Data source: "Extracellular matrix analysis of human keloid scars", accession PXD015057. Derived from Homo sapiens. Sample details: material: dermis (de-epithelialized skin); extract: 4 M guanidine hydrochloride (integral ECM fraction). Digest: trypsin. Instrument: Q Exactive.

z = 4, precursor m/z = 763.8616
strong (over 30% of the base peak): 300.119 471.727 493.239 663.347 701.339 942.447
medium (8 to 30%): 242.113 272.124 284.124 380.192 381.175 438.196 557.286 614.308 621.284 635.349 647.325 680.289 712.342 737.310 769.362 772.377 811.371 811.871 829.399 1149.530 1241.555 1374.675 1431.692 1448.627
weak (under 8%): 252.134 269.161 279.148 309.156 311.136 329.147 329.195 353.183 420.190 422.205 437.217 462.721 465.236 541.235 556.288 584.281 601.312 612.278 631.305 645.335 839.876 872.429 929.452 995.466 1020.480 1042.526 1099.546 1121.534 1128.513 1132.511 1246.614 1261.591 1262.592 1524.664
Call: GLP(ox)GPPGAPGPQGFQGPPGEP(ox)GEP(ox)GASGPMGPR
Estimated probability: 35%
Alternatives: GLPGPP(ox)GAPGPQGFQGPPGEP(ox)GEP(ox)GASGPMGPR, 35%
Annotated peaks (first sequence): 942.447 [y10] | 471.727 [y10++] | 300.119 [internal GEP(ox)] | 701.339 [y7] | 493.239 [internal P(ox)GPPGA] | 663.347 [b8] | 614.308 [y6] | 1241.555 [y13] | 829.399 [y9] | 381.175 [internal PPGE] | 557.286 [y5] | 811.871 [y17++ M+1] | 772.377 [y8] | 811.371 [y17++] | 1431.692 [b16] | 242.113 [internal P(ox)GA] | 621.284 [y13++] | 635.349 [a8] | 1374.675 [b15] | 284.124 [internal PGE] | 380.192 [internal PGPQ] | 329.195 [y3] | 1524.664 [y16] | 1246.614 [b14] | 252.134 [internal GPP] | 1099.546 [b13] | 1042.526 [b12] | 462.721 [y10-H2O++] | 584.281 [internal PGPQGF] | 612.278 [y13-H2O++] | 422.205 [internal P(ox)GPPG] | 645.335 [b8-H2O] | 309.156 [internal GPPG] | 329.147 [internal P(ox)GAS] | 1128.513 [y12] | 437.217 [internal PGPQG] | 839.876 [y18++] | 279.148 [y5++]